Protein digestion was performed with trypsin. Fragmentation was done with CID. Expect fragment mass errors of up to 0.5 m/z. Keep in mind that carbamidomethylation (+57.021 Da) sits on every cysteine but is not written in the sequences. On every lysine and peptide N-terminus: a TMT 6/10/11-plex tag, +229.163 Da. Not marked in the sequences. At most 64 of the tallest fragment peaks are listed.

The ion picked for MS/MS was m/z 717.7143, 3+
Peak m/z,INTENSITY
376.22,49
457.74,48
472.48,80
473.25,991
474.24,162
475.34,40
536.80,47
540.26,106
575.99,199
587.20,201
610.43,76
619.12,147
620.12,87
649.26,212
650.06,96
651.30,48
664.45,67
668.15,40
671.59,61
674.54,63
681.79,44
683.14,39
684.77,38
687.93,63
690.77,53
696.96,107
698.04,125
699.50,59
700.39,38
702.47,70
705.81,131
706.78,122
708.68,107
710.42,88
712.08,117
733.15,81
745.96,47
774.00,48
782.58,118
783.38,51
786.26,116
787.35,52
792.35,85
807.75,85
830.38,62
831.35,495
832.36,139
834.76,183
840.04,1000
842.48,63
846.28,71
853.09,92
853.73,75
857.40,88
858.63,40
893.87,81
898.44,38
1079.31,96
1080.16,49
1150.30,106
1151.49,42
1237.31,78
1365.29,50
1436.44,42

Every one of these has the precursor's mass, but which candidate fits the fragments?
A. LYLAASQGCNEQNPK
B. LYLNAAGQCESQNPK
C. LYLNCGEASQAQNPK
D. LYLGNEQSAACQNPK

Answer: C (LYLNCGEASQAQNPK).

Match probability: 99%
Fragment annotation:
- 840.04: b13^2+
- 473.25: y2
- 831.35: b13-H2O^2+ or b13-NH3^2+
- 587.20: y3
- 575.99: b8^2+
- 474.24: y2 13C
- 619.12: b3 or b9^2+
- 782.58: b12^2+
- 786.26: y5
- 540.26: b7^2+
- 1150.30: b8
- 1079.31: b7
- 733.15: b4
- 1237.31: b9
- 787.35: y5 13C
- 1365.29: b10
- 1080.16: b7 13C
- 376.22: y1
- 457.74: y6^2+
- 536.80: y8^2+
- 1151.49: b8 13C
- 1436.44: b11
- 683.14: b10^2+